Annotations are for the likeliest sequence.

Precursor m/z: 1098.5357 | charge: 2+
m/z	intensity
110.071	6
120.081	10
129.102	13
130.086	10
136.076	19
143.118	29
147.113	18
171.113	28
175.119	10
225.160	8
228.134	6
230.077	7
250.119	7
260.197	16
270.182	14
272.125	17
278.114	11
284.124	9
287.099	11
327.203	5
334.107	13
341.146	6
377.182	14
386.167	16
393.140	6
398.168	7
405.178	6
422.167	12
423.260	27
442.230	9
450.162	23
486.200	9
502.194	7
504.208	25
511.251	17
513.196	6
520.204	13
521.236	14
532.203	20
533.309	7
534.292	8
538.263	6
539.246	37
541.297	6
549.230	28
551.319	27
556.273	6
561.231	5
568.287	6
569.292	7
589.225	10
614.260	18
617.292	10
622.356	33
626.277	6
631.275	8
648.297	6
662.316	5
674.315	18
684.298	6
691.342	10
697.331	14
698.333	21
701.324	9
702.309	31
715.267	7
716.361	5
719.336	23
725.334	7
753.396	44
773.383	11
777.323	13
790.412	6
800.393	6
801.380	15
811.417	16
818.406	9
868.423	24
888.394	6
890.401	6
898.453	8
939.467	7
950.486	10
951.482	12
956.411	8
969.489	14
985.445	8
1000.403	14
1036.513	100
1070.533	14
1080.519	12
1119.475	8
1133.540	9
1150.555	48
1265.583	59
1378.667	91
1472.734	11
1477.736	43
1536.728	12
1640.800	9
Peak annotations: 129.102 (y1-18), 130.086 (y1-17), 136.076 (imm(Y)), 143.118 (a2), 147.113 (y1), 171.113 (b2), 230.077 (int(DN)), 250.119 (int(NY-28)), 260.197 (y2), 270.182 (b3), 272.125 (int(VGD)), 278.114 (int(NY)), 284.124 (int(PAD)), 287.099 (int(GDN)), 327.203 (b4), 377.182 (int(NYV)), 386.167 (int(VGDN)), 393.140 (int(DNY)), 398.168 (int(DNPA)), 423.260 (y3), 442.230 (b5), 450.162 (int(GDNY)), 486.200 (int(PADMA)), 533.309 (y4-18), 534.292 (y4-17), 538.263 (b6-18), 539.246 (b6-17), 551.319 (y4), 556.273 (b6), 614.260 (int(PADMAQ)), 622.356 (y5), 691.342 (a7), 701.324 (b7-18), 702.309 (b7-17), 719.336 (b7), 753.396 (y6), 790.412 (a8), 800.393 (b8-18), 801.380 (b8-17), 818.406 (b8), 868.423 (y7), 939.467 (y8), 1036.513 (y9), 1133.540 (y10-17), 1150.555 (y10), 1265.583 (y11), 1378.667 (y12), 1477.736 (y13), 1640.800 (y14)
Peptide matches: {"GIVGDNYVLDNPADMAQYLK": "confident"}
Calculated mass: 2195.0569 Da
Matched intensity: 65%
Bonds covered: 18 of 19
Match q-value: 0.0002

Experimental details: Enzyme used for proteolysis: trypsin. Instrument: Orbitrap Exploris 480 (fragmentation by HCD).